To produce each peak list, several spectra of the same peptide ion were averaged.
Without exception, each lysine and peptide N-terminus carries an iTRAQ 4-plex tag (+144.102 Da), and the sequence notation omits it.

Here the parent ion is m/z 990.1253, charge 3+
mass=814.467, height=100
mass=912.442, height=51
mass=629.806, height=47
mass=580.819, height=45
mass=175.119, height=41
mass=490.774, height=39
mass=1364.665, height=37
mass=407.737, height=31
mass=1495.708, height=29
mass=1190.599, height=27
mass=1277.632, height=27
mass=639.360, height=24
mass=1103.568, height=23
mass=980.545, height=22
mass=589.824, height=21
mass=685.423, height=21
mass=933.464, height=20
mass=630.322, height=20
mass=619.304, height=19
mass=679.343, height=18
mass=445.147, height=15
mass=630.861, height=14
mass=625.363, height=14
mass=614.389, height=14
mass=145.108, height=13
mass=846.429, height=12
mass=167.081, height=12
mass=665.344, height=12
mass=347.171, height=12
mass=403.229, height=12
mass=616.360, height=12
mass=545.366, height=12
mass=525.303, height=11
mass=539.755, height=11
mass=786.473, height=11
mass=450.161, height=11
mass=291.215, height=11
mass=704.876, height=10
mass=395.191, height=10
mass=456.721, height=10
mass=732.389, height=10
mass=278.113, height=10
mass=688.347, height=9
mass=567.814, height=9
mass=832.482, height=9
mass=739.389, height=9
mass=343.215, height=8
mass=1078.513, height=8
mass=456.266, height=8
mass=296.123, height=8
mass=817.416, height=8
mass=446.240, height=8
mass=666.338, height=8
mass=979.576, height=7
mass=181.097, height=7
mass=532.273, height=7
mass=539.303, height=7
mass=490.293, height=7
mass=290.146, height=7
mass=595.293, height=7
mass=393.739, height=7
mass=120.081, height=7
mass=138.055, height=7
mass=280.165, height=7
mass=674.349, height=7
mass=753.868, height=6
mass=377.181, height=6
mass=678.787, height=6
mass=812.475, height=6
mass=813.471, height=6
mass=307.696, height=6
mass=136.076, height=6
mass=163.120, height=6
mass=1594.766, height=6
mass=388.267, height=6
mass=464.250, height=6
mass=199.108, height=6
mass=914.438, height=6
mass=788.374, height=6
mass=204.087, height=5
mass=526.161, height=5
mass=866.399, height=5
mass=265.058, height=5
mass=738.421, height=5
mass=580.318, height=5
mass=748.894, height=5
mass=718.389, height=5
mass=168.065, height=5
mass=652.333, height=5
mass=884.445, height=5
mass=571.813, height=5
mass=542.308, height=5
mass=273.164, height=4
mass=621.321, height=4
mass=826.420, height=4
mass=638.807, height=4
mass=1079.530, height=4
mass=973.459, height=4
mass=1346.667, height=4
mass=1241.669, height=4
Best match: QKS(ph)AEPS(ph)PTVMSSSLGSNLSELDR
Est. probability: 0.95
PTMs: phosphorylation on S3 and phosphorylation on S7
Formula: C111[13C]6H200N32[15N]2O49P2S
Theoretical neutral mass: 2967.3541 Da
Matched intensity: 48%
Protein: Paxillin (Pxn, Q8VI36)
Peak labels: 145.108 is whole tag; 175.119 is y(1); 181.097 is PT-H2O internal; 199.108 is PT internal; 265.058 is PS(ph) internal; 273.164 is b(1); 290.146 is y(2); 307.696 is b(3)-H3PO4^2; 343.215 is b(4)-H3PO4^2; 403.229 is y(3); 407.737 is b(5)-H3PO4^2; 456.266 is b(6)-H3PO4^2; 456.721 is b(5)^2; 532.273 is y(4); 545.366 is b(2); 614.389 is b(3)-H3PO4; 619.304 is y(5); 638.807 is b(9)-H3PO4^2; 685.423 is b(4)-H3PO4; 688.347 is b(10)-H3PO4^2; 732.389 is y(6); 753.868 is b(11)-H3PO4^2; 814.467 is b(5)-H3PO4; 846.429 is y(7); 884.445 is a(5); 912.442 is b(5); 933.464 is y(8); 973.459 is y(9)-NH3; 1078.513 is b(7)-H3PO4; 1079.530 is b(7)-H3PO4+i; 1103.568 is y(10); 1190.599 is y(11); 1277.632 is y(12); 1364.665 is y(13); 1495.708 is y(14); 1594.766 is y(15)

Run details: Source organism: Mus musculus. Fragmented by HCD.